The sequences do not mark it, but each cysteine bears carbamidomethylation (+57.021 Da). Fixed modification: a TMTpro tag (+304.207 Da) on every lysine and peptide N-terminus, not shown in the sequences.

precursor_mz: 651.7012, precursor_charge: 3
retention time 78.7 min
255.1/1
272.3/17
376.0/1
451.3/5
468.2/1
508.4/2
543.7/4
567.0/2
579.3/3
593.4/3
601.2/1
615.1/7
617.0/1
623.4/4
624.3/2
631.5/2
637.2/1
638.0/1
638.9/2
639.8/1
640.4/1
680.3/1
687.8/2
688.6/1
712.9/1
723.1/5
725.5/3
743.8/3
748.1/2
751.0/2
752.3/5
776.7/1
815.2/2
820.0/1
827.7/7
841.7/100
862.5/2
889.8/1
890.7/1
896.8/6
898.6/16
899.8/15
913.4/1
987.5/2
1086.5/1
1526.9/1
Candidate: YFVTAVSRPGLGEPR [0.99]
Calculated monoisotopic mass: 1952.0804 Da; Precursor error: +0.7 ppm; Share of listed intensity explained: 50%; Bonds covered: 3 of 14; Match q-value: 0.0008; Measured neutral mass: 1952.082 Da
Annotated peaks:
255.1/1 = unknown
272.3/17 = y2
376.0/1 = unknown
451.3/5 = unknown
468.2/1 = unknown
508.4/2 = unknown
543.7/4 = unknown
567.0/2 = unknown
579.3/3 = unknown
593.4/3 = unknown
601.2/1 = unknown
615.1/7 = unknown
617.0/1 = unknown
623.4/4 = unknown
624.3/2 = unknown
631.5/2 = unknown
637.2/1 = unknown
638.0/1 = unknown
638.9/2 = unknown
639.8/1 = unknown
640.4/1 = unknown
680.3/1 = unknown
687.8/2 = unknown
688.6/1 = unknown
712.9/1 = unknown
723.1/5 = unknown
725.5/3 = y7
743.8/3 = y14^2+
748.1/2 = unknown
751.0/2 = unknown
752.3/5 = unknown
776.7/1 = unknown
815.2/2 = unknown
820.0/1 = unknown
827.7/7 = unknown
841.7/100 = b13^2+
862.5/2 = unknown
889.8/1 = unknown
890.7/1 = unknown
896.8/6 = unknown
898.6/16 = unknown
899.8/15 = unknown
913.4/1 = unknown
987.5/2 = unknown
1086.5/1 = unknown
1526.9/1 = unknown

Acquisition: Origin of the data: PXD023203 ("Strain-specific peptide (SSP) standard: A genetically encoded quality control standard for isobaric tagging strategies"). The sample derives from Mus musculus. Conditions of this sample: material: liver; mixed channels: liver from 8 mouse strains (129S1/SvImJ, A/J, C57BL/6J, CAST/EiJ, NOD/ShiLtJ, NZO/HlLtJ, PWK/PhJ, WSB/EiJ). Enzymatic digestion was performed using trypsin. Recorded with CID fragmentation (instrument: Orbitrap Eclipse). MS2 resolution: low (0.5 m/z tolerance).